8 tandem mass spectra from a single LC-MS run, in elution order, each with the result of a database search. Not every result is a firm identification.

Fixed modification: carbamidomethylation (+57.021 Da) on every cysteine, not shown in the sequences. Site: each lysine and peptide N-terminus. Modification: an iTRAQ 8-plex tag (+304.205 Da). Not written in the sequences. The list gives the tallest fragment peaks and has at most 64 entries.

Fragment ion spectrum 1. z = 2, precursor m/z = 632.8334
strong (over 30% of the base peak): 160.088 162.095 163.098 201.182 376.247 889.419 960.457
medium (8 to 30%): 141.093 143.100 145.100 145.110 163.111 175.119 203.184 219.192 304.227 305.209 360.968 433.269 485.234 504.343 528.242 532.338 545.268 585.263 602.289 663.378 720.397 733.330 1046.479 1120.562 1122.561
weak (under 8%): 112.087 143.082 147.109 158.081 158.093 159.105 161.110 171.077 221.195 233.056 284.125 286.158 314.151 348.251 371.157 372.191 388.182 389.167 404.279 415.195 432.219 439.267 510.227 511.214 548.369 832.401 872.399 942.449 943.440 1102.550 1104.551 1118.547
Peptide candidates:
1. AGVMGP[Oxidation]P[Oxidation]GSR (likely, 75%)
2. none of these (long shot, 25%)
Marked peaks: immonium R-NH3 = 112.087, y1-NH3 = 158.093, y1 = 175.119, internal GP[Oxidation]P[Oxidation] = 284.125, a1 = 348.251, internal P[Oxidation]P[Oxidation]GS = 371.157, b1 = 376.247, y4-NH3 = 415.195, y4 = 432.219, b2 = 433.269, a3 = 504.343, y5-NH3 = 528.242, b3 = 532.338, y5 = 545.268, y6-NH3 = 585.263, y6 = 602.289, b4 = 663.378, b5 = 720.397, y7 = 733.330, y8 = 832.401, y9-NH3 = 872.399, y9 = 889.419

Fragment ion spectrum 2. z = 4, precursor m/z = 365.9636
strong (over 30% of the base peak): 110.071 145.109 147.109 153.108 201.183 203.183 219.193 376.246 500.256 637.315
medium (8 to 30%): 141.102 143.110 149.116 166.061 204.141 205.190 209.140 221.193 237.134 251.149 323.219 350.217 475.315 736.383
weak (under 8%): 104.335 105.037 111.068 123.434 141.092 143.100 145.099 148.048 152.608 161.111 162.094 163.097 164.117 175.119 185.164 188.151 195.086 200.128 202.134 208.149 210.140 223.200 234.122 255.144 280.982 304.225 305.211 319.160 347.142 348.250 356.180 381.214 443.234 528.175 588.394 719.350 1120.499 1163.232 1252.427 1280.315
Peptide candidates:
1. AVLHVHGGGGPR (near certain, 99%)
Modifications: only the fixed ones | Precursor error: -4.2 ppm | Intensity explained: 35% | Residues whose order the peaks leave open: G8-P11
Marked peaks: immonium H = 110.071, y1 = 175.119, y2-NH3 = 255.144, whole tag = 305.211, y7++ = 319.160, a1 = 348.250, internal VLH = 350.217, b1 = 376.246, y5 = 443.234, b2 = 475.315, y6 = 500.256, b3 = 588.394, y7 = 637.315, y8-NH3 = 719.350, y8 = 736.383

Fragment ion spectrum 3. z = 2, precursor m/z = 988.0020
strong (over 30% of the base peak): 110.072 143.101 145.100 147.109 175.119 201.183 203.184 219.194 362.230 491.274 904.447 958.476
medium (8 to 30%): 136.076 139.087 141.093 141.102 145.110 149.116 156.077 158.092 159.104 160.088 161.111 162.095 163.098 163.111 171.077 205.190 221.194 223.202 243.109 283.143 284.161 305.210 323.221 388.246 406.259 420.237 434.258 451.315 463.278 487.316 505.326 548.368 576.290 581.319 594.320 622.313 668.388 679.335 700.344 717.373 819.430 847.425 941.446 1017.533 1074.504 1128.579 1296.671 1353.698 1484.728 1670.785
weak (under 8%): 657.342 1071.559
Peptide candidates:
1. GEMGPAGIP[Oxidation]GAP[Oxidation]GLMGAR (toss-up, 60%)
2. GEMGPAGIP[Oxidation]GAPGLM[Oxidation]GAR (long shot, 15%)
3. none of these (long shot, 25%)
The fragments leave the site open.
Marked peaks, taking the likeliest candidate: y1-NH3 = 158.092, y1 = 175.119, internal GIP[Oxidation] = 284.161, whole tag = 305.210, b1 = 362.230, a2 = 463.278, b2 = 491.274, a3 = 594.320, b3 = 622.313, b4 = 679.335, y7-NH3 = 700.344, y7 = 717.373, a6 = 819.430, b6 = 847.425, b7 = 904.447, y10-NH3 = 941.446, y10 = 958.476, b8 = 1017.533, y11 = 1071.559, y12 = 1128.579, y14 = 1296.671, y15 = 1353.698, y16 = 1484.728

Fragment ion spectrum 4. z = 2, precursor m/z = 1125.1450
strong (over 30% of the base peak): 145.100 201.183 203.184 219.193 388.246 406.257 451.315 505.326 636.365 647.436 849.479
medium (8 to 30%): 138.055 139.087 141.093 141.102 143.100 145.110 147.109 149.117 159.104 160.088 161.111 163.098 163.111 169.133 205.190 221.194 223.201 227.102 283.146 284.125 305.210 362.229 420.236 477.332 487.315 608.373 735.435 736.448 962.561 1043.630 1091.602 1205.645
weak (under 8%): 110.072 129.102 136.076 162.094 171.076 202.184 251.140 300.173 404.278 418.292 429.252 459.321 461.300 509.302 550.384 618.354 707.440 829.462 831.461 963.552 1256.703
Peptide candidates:
1. TVMVNIENPEGIPVK selected as M+1 (near certain, 99%)
Modifications: only the fixed ones | Intensity explained: 46% | Residues whose order the peaks leave open: P9-I12
Marked peaks: internal PE = 227.102, internal PEG = 284.125, whole tag = 305.210, b1 = 406.257, y1 = 451.315, a2 = 477.332, b2-H2O = 487.315, b2 = 505.326, y2 = 550.384, a3 = 608.373, b3-H2O = 618.354, b3 = 636.365, y3 = 647.436, a4 = 707.440, b4 = 735.435, b5-H2O = 831.461, b5 = 849.479, b6 = 962.561, y7 = 1043.630, b7 = 1091.602, b8 = 1205.645

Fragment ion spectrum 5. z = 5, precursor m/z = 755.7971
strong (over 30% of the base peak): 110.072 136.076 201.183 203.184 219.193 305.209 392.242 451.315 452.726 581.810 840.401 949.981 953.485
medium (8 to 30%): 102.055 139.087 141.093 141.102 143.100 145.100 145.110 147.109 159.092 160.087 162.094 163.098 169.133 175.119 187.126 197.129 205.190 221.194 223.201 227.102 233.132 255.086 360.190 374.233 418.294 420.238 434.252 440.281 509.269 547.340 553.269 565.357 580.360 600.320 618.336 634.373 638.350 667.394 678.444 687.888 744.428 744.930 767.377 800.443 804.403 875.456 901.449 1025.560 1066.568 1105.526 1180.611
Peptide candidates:
1. SPEEGAETPVYLALLPPDAEGPHGQFVSEK selected as M+2 (very likely, 90%)
Modifications: only the fixed ones | Intensity explained: 30% | Residues whose order the peaks leave open: P2-E3, E4-G5, A6-T8, P9-L15, P17-V27
Marked peaks: immonium E = 102.055, immonium H = 110.072, immonium Y = 136.076, whole tag = 305.209, internal PVY = 360.190, b1 = 392.242, y1 = 451.315, y2 = 580.360, b3-H2O = 600.320, b3 = 618.336, y3 = 667.394, b5 = 804.403, y14++ = 901.449, y15++ = 949.981, b8 = 1105.526

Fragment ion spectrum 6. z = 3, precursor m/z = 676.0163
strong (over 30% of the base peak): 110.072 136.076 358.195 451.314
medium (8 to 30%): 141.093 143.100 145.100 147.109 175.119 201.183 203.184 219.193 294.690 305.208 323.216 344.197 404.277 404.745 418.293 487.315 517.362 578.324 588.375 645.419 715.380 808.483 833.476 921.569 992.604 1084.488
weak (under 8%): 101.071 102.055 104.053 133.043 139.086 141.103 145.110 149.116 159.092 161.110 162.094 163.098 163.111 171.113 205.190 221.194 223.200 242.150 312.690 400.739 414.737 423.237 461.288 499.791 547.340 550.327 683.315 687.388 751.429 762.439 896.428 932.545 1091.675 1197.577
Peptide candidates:
1. LCHLLGMNVMEFTR selected as M+1 (near certain, 99%)
Modifications: only the fixed ones | Intensity explained: 36% | Residues whose order the peaks leave open: N8-V9, M10-E11, F12-T13
Marked peaks: immonium E = 102.055, immonium M = 104.053, immonium H = 110.072, immonium C(cam) = 133.043, y1 = 175.119, b3++ = 358.195, b4++ = 414.737, b1 = 418.293, y3 = 423.237, b6++ = 499.791, a2 = 550.327, b2 = 578.324, y5 = 683.315, a3 = 687.388, b3 = 715.380, y7 = 896.428, y9 = 1084.488, y10 = 1197.577

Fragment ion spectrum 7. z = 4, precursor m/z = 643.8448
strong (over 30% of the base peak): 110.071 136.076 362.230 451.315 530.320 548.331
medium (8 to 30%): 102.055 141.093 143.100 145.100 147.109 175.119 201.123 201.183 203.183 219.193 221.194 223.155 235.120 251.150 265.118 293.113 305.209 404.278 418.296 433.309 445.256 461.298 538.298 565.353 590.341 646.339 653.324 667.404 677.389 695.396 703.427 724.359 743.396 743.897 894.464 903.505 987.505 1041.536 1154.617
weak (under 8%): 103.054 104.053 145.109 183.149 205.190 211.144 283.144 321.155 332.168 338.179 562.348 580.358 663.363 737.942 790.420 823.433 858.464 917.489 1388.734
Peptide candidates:
1. GVSFYEVPPHLFAVADTVYR selected as M+1 (near certain, 99%)
Modifications: only the fixed ones | Intensity explained: 70% | Residues whose order the peaks leave open: T17-V18
Marked peaks: immonium E = 102.055, immonium H = 110.071, immonium Y = 136.076, y1 = 175.119, internal TV = 201.123, internal HL-CO = 223.155, internal PH = 235.120, internal HL = 251.150, internal YE-CO = 265.118, internal YE = 293.113, whole tag = 305.209, y2-NH3 = 321.155, internal PPH = 332.168, y2 = 338.179, b1 = 362.230, a2 = 433.309, internal PPHL = 445.256, b2 = 461.298, b3-H2O = 530.320, y4 = 538.298, b3 = 548.331, y11++ = 646.339, y5 = 653.324, internal PPHLFA = 663.363, a4 = 667.404, b4-H2O = 677.389, b4 = 695.396, y6 = 724.359, y13++ = 743.396, y13++ isotope = 743.897, y7 = 823.433, b5 = 858.464, y8 = 894.464, b6 = 987.505, y9 = 1041.536, y10 = 1154.617, y12 = 1388.734

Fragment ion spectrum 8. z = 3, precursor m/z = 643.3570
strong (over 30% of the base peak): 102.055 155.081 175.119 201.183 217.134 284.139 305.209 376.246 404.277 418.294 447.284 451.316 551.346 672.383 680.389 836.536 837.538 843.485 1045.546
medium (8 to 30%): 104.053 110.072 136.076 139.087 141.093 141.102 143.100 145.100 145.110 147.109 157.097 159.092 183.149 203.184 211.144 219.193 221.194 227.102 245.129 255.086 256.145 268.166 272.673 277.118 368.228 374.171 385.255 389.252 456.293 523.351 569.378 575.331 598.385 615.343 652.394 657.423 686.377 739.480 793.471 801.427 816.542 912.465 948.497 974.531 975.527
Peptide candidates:
1. VFEISPFEPWITR selected as M+3 (near certain, 99%)
Modifications: only the fixed ones | Intensity explained: 36% | Residues whose order the peaks leave open: I11-T12
Marked peaks: immonium E = 102.055, immonium W = 159.092, y1 = 175.119, internal PFE = 374.171, y3 = 389.252, b1 = 404.277, a2 = 523.351, b2 = 551.346, y4 = 575.331, a3 = 652.394, y5 = 672.383, b3 = 680.389, b4 = 793.471, y6 = 801.427, y7 = 948.497, y8 = 1045.546

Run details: The sample originates from Homo sapiens. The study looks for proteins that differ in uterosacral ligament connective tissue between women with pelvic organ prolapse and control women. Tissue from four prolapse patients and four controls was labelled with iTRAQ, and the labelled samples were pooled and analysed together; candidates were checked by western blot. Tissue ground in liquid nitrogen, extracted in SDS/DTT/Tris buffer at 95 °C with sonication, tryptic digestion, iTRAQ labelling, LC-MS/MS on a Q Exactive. Sample conditions: material: uterosacral ligament connective tissue. For digestion, trypsin was used. Data acquired on Q Exactive.